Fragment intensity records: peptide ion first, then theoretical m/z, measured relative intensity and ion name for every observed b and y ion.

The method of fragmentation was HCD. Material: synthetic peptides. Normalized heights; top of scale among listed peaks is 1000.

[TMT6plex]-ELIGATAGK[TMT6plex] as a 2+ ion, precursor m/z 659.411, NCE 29
MZ=359.213, RelativeIntensity=430, assignment=b1 | MZ=376.276, RelativeIntensity=80, assignment=y1 | MZ=433.297, RelativeIntensity=250, assignment=y2 | MZ=472.297, RelativeIntensity=550, assignment=b2 | MZ=504.334, RelativeIntensity=230, assignment=y3 | MZ=585.381, RelativeIntensity=790, assignment=b3 | MZ=605.382, RelativeIntensity=320, assignment=y4 | MZ=642.402, RelativeIntensity=200, assignment=b4 | MZ=676.419, RelativeIntensity=160, assignment=y5 | MZ=713.440, RelativeIntensity=280, assignment=b5
MZ=733.441, RelativeIntensity=1000, assignment=y6 | MZ=814.487, RelativeIntensity=170, assignment=b6 | MZ=846.525, RelativeIntensity=400, assignment=y7 | MZ=885.524, RelativeIntensity=130, assignment=b7 | MZ=942.546, RelativeIntensity=50, assignment=b8 | MZ=959.609, RelativeIntensity=290, assignment=y8

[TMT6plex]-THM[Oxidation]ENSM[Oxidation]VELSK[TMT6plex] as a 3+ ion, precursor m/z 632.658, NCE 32
MZ=232.158, RelativeIntensity=20, assignment=y2^2 | MZ=234.642, RelativeIntensity=10, assignment=b2^2 | MZ=288.700, RelativeIntensity=20, assignment=y3^2 | MZ=308.160, RelativeIntensity=70, assignment=b3^2 | MZ=331.218, RelativeIntensity=30, assignment=b1 | MZ=372.681, RelativeIntensity=100, assignment=b4^2 | MZ=376.276, RelativeIntensity=270, assignment=y1 | MZ=429.702, RelativeIntensity=260, assignment=b5^2 | MZ=463.308, RelativeIntensity=1000, assignment=y2 | MZ=468.277, RelativeIntensity=150, assignment=b2
MZ=473.219, RelativeIntensity=550, assignment=b6^2 | MZ=546.736, RelativeIntensity=720, assignment=b7^2 | MZ=576.392, RelativeIntensity=900, assignment=y3 | MZ=596.270, RelativeIntensity=280, assignment=b8^2 | MZ=615.312, RelativeIntensity=90, assignment=b3 | MZ=660.792, RelativeIntensity=370, assignment=b9^2 | MZ=705.434, RelativeIntensity=940, assignment=y4 | MZ=717.334, RelativeIntensity=40, assignment=b10^2 | MZ=744.355, RelativeIntensity=60, assignment=b4 | MZ=804.503, RelativeIntensity=440, assignment=y5
MZ=858.398, RelativeIntensity=150, assignment=b5 | MZ=945.430, RelativeIntensity=80, assignment=b6 | MZ=951.538, RelativeIntensity=40, assignment=y6 | MZ=1038.570, RelativeIntensity=30, assignment=y7 | MZ=1092.465, RelativeIntensity=50, assignment=b7 | MZ=1152.613, RelativeIntensity=10, assignment=y8 | MZ=1191.534, RelativeIntensity=10, assignment=b8 | MZ=1320.576, RelativeIntensity=10, assignment=b9

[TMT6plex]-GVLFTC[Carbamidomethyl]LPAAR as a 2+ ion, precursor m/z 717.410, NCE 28
MZ=175.119, RelativeIntensity=800, assignment=y1 | MZ=246.156, RelativeIntensity=60, assignment=y2 | MZ=287.192, RelativeIntensity=300, assignment=b1 | MZ=317.193, RelativeIntensity=50, assignment=y3 | MZ=386.260, RelativeIntensity=1000, assignment=b2 | MZ=414.246, RelativeIntensity=410, assignment=y4 | MZ=499.344, RelativeIntensity=610, assignment=b3 | MZ=527.330, RelativeIntensity=150, assignment=y5 | MZ=646.413, RelativeIntensity=370, assignment=b4 | MZ=687.361, RelativeIntensity=190, assignment=y6
MZ=747.460, RelativeIntensity=240, assignment=b5 | MZ=788.408, RelativeIntensity=380, assignment=y7 | MZ=907.491, RelativeIntensity=280, assignment=b6 | MZ=935.477, RelativeIntensity=390, assignment=y8 | MZ=1020.575, RelativeIntensity=730, assignment=b7 | MZ=1048.561, RelativeIntensity=510, assignment=y9 | MZ=1147.629, RelativeIntensity=130, assignment=y10 | MZ=1188.665, RelativeIntensity=100, assignment=b9

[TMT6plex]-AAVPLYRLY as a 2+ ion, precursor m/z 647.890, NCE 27
MZ=182.081, RelativeIntensity=30, assignment=y1 | MZ=295.165, RelativeIntensity=100, assignment=y2 | MZ=301.207, RelativeIntensity=260, assignment=b1 | MZ=372.244, RelativeIntensity=280, assignment=b2 | MZ=471.313, RelativeIntensity=950, assignment=b3 | MZ=500.811, RelativeIntensity=1000, assignment=b7^2 | MZ=557.353, RelativeIntensity=540, assignment=b8^2 | MZ=614.330, RelativeIntensity=40, assignment=y4 | MZ=681.450, RelativeIntensity=410, assignment=b5 | MZ=824.466, RelativeIntensity=960, assignment=y6
MZ=844.513, RelativeIntensity=130, assignment=b6 | MZ=923.535, RelativeIntensity=210, assignment=y7 | MZ=994.572, RelativeIntensity=310, assignment=y8

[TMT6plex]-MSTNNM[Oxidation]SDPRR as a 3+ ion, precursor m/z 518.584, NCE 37
MZ=175.119, RelativeIntensity=120, assignment=y1 | MZ=214.640, RelativeIntensity=1000, assignment=y3^2 | MZ=315.670, RelativeIntensity=10, assignment=y5^2 | MZ=361.211, RelativeIntensity=40, assignment=b1 | MZ=389.187, RelativeIntensity=10, assignment=y6^2 | MZ=428.273, RelativeIntensity=130, assignment=y3 | MZ=448.243, RelativeIntensity=40, assignment=b2 | MZ=549.290, RelativeIntensity=60, assignment=b3 | MZ=630.332, RelativeIntensity=20, assignment=y5 | MZ=663.333, RelativeIntensity=100, assignment=b4
MZ=777.367, RelativeIntensity=70, assignment=y6 | MZ=1126.471, RelativeIntensity=40, assignment=b8

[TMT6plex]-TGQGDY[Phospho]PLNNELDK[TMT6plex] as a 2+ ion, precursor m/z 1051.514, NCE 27
MZ=331.218, RelativeIntensity=150, assignment=b1 | MZ=376.276, RelativeIntensity=1000, assignment=y1 | MZ=388.239, RelativeIntensity=60, assignment=b2 | MZ=491.303, RelativeIntensity=120, assignment=y2 | MZ=516.298, RelativeIntensity=250, assignment=b3 | MZ=573.319, RelativeIntensity=70, assignment=b4 | MZ=604.387, RelativeIntensity=140, assignment=y3 | MZ=688.346, RelativeIntensity=650, assignment=b5 | MZ=847.472, RelativeIntensity=80, assignment=y5 | MZ=931.376, RelativeIntensity=220, assignment=b6
MZ=961.515, RelativeIntensity=70, assignment=y6 | MZ=1141.513, RelativeIntensity=70, assignment=b8 | MZ=1171.652, RelativeIntensity=240, assignment=y8 | MZ=1255.556, RelativeIntensity=90, assignment=b9 | MZ=1414.682, RelativeIntensity=320, assignment=y9 | MZ=1498.641, RelativeIntensity=60, assignment=b11 | MZ=1586.730, RelativeIntensity=120, assignment=y11 | MZ=1726.752, RelativeIntensity=230, assignment=b13

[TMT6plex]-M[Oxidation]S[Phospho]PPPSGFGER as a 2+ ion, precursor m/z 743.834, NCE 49
MZ=175.119, RelativeIntensity=1000, assignment=y1 | MZ=304.162, RelativeIntensity=50, assignment=y2 | MZ=361.183, RelativeIntensity=420, assignment=y3 | MZ=375.182, RelativeIntensity=40, assignment=y7^2 | MZ=377.206, RelativeIntensity=110, assignment=b1 | MZ=423.709, RelativeIntensity=40, assignment=y8^2 | MZ=508.251, RelativeIntensity=70, assignment=y4 | MZ=565.273, RelativeIntensity=190, assignment=y5 | MZ=652.305, RelativeIntensity=70, assignment=y6 | MZ=749.358, RelativeIntensity=240, assignment=y7
MZ=846.410, RelativeIntensity=270, assignment=y8 | MZ=943.463, RelativeIntensity=530, assignment=y9

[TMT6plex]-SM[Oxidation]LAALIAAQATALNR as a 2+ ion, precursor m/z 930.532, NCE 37
MZ=175.119, RelativeIntensity=648, assignment=y1 | MZ=289.162, RelativeIntensity=136, assignment=y2 | MZ=317.202, RelativeIntensity=670, assignment=b1 | MZ=402.246, RelativeIntensity=136, assignment=y3 | MZ=464.238, RelativeIntensity=341, assignment=b2 | MZ=473.283, RelativeIntensity=352, assignment=y4 | MZ=574.331, RelativeIntensity=159, assignment=y5 | MZ=577.322, RelativeIntensity=216, assignment=b3 | MZ=645.368, RelativeIntensity=239, assignment=y6 | MZ=648.359, RelativeIntensity=318, assignment=b4
MZ=719.396, RelativeIntensity=466, assignment=b5 | MZ=773.426, RelativeIntensity=227, assignment=y7 | MZ=832.480, RelativeIntensity=523, assignment=b6 | MZ=844.464, RelativeIntensity=477, assignment=y8 | MZ=915.501, RelativeIntensity=1000, assignment=y9 | MZ=945.564, RelativeIntensity=239, assignment=b7 | MZ=1016.601, RelativeIntensity=159, assignment=b8 | MZ=1028.585, RelativeIntensity=886, assignment=y10 | MZ=1087.638, RelativeIntensity=125, assignment=b9 | MZ=1141.669, RelativeIntensity=773, assignment=y11
MZ=1212.706, RelativeIntensity=898, assignment=y12 | MZ=1215.697, RelativeIntensity=34, assignment=b10 | MZ=1283.743, RelativeIntensity=852, assignment=y13 | MZ=1286.734, RelativeIntensity=34, assignment=b11 | MZ=1396.827, RelativeIntensity=409, assignment=y14

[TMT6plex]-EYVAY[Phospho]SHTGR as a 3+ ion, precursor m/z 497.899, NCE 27
MZ=175.119, RelativeIntensity=160, assignment=y1 | MZ=232.140, RelativeIntensity=230, assignment=y2 | MZ=235.627, RelativeIntensity=370, assignment=y4^2 | MZ=279.143, RelativeIntensity=380, assignment=y5^2 | MZ=333.188, RelativeIntensity=760, assignment=y3 | MZ=359.213, RelativeIntensity=140, assignment=b1 | MZ=400.658, RelativeIntensity=490, assignment=y6^2 | MZ=436.177, RelativeIntensity=820, assignment=y7^2 | MZ=470.247, RelativeIntensity=530, assignment=y4 | MZ=485.711, RelativeIntensity=60, assignment=y8^2
MZ=522.276, RelativeIntensity=860, assignment=b2 | MZ=557.279, RelativeIntensity=690, assignment=y5 | MZ=567.242, RelativeIntensity=110, assignment=y9^2 | MZ=580.255, RelativeIntensity=410, assignment=b7^2 | MZ=621.345, RelativeIntensity=1000, assignment=b3 | MZ=630.779, RelativeIntensity=130, assignment=b8^2 | MZ=692.382, RelativeIntensity=910, assignment=b4 | MZ=800.309, RelativeIntensity=430, assignment=y6 | MZ=871.346, RelativeIntensity=450, assignment=y7 | MZ=935.411, RelativeIntensity=180, assignment=b5
MZ=1022.443, RelativeIntensity=130, assignment=b6

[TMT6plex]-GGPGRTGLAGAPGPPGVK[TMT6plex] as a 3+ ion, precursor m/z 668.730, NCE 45
MZ=287.192, RelativeIntensity=130, assignment=b1 | MZ=315.213, RelativeIntensity=300, assignment=y4^2 | MZ=327.698, RelativeIntensity=30, assignment=b5^2 | MZ=344.213, RelativeIntensity=130, assignment=b2 | MZ=363.739, RelativeIntensity=290, assignment=y5^2 | MZ=376.276, RelativeIntensity=840, assignment=y1 | MZ=475.344, RelativeIntensity=140, assignment=y2 | MZ=498.287, RelativeIntensity=100, assignment=b4 | MZ=498.793, RelativeIntensity=50, assignment=b9^2 | MZ=527.304, RelativeIntensity=300, assignment=b10^2
MZ=532.366, RelativeIntensity=430, assignment=y3 | MZ=562.822, RelativeIntensity=260, assignment=b11^2 | MZ=611.349, RelativeIntensity=120, assignment=b12^2 | MZ=625.377, RelativeIntensity=30, assignment=y12^2 | MZ=629.418, RelativeIntensity=1000, assignment=y4 | MZ=639.859, RelativeIntensity=270, assignment=b13^2 | MZ=654.388, RelativeIntensity=60, assignment=b5 | MZ=688.386, RelativeIntensity=30, assignment=b14^2 | MZ=726.471, RelativeIntensity=310, assignment=y5 | MZ=765.423, RelativeIntensity=50, assignment=b16^2
MZ=783.493, RelativeIntensity=180, assignment=y6 | MZ=812.458, RelativeIntensity=40, assignment=b7 | MZ=880.545, RelativeIntensity=280, assignment=y7 | MZ=925.542, RelativeIntensity=80, assignment=b8 | MZ=996.579, RelativeIntensity=30, assignment=b9 | MZ=1053.600, RelativeIntensity=170, assignment=b10 | MZ=1124.637, RelativeIntensity=170, assignment=b11 | MZ=1221.690, RelativeIntensity=40, assignment=b12 | MZ=1278.712, RelativeIntensity=140, assignment=b13

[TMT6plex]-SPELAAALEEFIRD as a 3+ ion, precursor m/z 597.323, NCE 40
MZ=290.146, RelativeIntensity=220, assignment=y2 | MZ=317.202, RelativeIntensity=230, assignment=b1 | MZ=403.230, RelativeIntensity=130, assignment=y3 | MZ=543.298, RelativeIntensity=1000, assignment=b3 | MZ=550.298, RelativeIntensity=340, assignment=y4 | MZ=656.382, RelativeIntensity=1000, assignment=b4 | MZ=679.341, RelativeIntensity=370, assignment=y5 | MZ=727.419, RelativeIntensity=740, assignment=b5 | MZ=798.456, RelativeIntensity=420, assignment=b6 | MZ=808.384, RelativeIntensity=610, assignment=y6
MZ=869.493, RelativeIntensity=340, assignment=b7 | MZ=921.468, RelativeIntensity=280, assignment=y7 | MZ=992.505, RelativeIntensity=190, assignment=y8 | MZ=1063.542, RelativeIntensity=100, assignment=y9

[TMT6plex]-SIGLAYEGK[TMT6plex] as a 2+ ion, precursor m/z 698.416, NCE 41
MZ=317.202, RelativeIntensity=1000, assignment=b1 | MZ=376.276, RelativeIntensity=290, assignment=y1 | MZ=430.286, RelativeIntensity=330, assignment=b2 | MZ=433.297, RelativeIntensity=650, assignment=y2 | MZ=487.308, RelativeIntensity=810, assignment=b3 | MZ=562.340, RelativeIntensity=310, assignment=y3 | MZ=600.392, RelativeIntensity=600, assignment=b4 | MZ=671.429, RelativeIntensity=480, assignment=b5 | MZ=725.403, RelativeIntensity=380, assignment=y4 | MZ=796.440, RelativeIntensity=220, assignment=y5
MZ=834.492, RelativeIntensity=190, assignment=b6 | MZ=909.524, RelativeIntensity=60, assignment=y6 | MZ=963.535, RelativeIntensity=100, assignment=b7 | MZ=966.546, RelativeIntensity=250, assignment=y7 | MZ=1079.630, RelativeIntensity=110, assignment=y8